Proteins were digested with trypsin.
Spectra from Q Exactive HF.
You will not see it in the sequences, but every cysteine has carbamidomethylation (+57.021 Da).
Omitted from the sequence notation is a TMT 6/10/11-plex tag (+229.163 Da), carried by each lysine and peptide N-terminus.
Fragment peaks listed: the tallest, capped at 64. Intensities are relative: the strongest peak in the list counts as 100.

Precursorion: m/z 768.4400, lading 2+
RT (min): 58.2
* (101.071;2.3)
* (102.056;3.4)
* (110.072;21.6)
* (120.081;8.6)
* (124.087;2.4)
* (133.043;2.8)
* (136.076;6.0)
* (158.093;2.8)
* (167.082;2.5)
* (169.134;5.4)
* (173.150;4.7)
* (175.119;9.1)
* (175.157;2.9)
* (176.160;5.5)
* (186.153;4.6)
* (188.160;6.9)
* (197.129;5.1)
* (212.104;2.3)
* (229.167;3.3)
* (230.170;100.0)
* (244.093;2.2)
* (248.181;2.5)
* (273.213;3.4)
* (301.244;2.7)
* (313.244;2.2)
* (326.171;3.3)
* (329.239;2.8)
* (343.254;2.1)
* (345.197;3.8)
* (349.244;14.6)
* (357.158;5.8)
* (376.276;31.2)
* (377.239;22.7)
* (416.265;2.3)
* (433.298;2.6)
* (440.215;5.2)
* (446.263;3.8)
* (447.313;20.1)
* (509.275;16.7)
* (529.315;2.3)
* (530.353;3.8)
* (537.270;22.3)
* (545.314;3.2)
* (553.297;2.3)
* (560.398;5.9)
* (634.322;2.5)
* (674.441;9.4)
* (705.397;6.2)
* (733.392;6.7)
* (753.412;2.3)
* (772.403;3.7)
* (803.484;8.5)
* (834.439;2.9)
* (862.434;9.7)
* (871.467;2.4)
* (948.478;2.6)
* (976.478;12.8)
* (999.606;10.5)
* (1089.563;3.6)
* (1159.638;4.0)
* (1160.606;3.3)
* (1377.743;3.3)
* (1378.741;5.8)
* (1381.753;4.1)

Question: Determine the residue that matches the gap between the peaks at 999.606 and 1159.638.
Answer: The gap amounts to 160.032; the matching residue is cysteine (C) with carbamidomethylation at residue mass 160.031.

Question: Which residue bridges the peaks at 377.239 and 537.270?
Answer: Measured gap 160.031 versus residue mass 160.031: a match to cysteine (C) with carbamidomethylation.

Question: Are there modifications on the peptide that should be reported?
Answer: None.

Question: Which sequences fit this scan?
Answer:
  FCPVENIAK (high)

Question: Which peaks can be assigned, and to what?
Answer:
102.06 immonium E
120.08 immonium F
133.04 immonium C(cam)
169.13 int(PV-CO)
197.13 int(PV)
230.17 cleaved tag
244.09 int(EN)
326.17 int(PVE)
349.24 a1
357.16 int(CPV)
376.28 y1
377.24 b1
440.22 int(PVEN)
447.31 y2
509.28 a2
537.27 b2
553.30 int(PVENI)
560.40 y3
634.32 b3
674.44 y4
705.40 a4
733.39 b4
803.48 y5
834.44 a5
862.43 b5
948.48 a6
976.48 b6
999.61 y7
1089.56 b7
1159.64 y8
1160.61 b8

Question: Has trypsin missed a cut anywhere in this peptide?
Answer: No missed sites.

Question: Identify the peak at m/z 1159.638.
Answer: Peak at m/z 1159.638, assigned y8: the last 8 residues (CPVENIAK), charge 1+.

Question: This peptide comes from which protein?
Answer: Mitochondrial-processing peptidase subunit alpha (Pmpca, Q9DC61), residues 223 to 231.

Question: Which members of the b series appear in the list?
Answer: b1, b2, b3, b4, b5, b6, b7 and b8.